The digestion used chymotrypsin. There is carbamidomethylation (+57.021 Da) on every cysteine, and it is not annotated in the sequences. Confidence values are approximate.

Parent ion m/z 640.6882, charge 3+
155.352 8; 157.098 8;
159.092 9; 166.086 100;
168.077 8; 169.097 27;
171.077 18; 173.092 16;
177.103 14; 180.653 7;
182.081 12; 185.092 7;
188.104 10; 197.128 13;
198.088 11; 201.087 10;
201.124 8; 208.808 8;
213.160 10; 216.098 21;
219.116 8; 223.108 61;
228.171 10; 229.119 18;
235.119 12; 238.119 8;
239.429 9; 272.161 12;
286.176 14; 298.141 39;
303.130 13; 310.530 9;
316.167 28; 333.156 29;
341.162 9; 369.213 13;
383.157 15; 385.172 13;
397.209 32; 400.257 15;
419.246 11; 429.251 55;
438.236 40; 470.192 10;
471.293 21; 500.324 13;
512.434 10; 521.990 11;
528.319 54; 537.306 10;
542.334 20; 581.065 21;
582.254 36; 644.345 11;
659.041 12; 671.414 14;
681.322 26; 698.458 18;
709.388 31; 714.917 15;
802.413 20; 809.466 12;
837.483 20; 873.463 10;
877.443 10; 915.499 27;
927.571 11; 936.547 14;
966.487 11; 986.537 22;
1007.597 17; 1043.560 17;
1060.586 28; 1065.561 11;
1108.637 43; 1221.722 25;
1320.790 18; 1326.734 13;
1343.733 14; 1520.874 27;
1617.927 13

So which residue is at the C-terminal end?
Y (tyrosine).

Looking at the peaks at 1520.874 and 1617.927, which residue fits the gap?
The distance between the peaks is 97.053, which fits the residue mass of proline (P), 97.053.

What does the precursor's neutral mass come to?
1919.043 Da, the result of (m/z minus 1.00728) times 3.

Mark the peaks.
y1+ 182.081, a2+ 188.104, b2-H2O+ 198.088, b2+ 216.098, internal-TAV 272.161, internal-ITA 286.176, internal-PAE 298.141, b3+ 303.130, b4-NH3+ 383.157, internal-SPAE 385.172, internal-PAEV 397.209, internal-TAVK 400.257, y8++ 419.246, y4+ 438.236, y5+ 537.306, b6-H2O+ 582.254, b7-H2O+ 681.322, y7+ 709.388, y16++ 809.466, y8+ 837.483, y9+ 936.547, b10-H2O+ 966.487, y10+ 1007.597, b11-H2O+ 1065.561, y11+ 1108.637, y12+ 1221.722, y13+ 1320.790, y15+ 1520.874, y16+ 1617.927

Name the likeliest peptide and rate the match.
1. QSSPAEVITAVKTAVKAGY, probability 0.99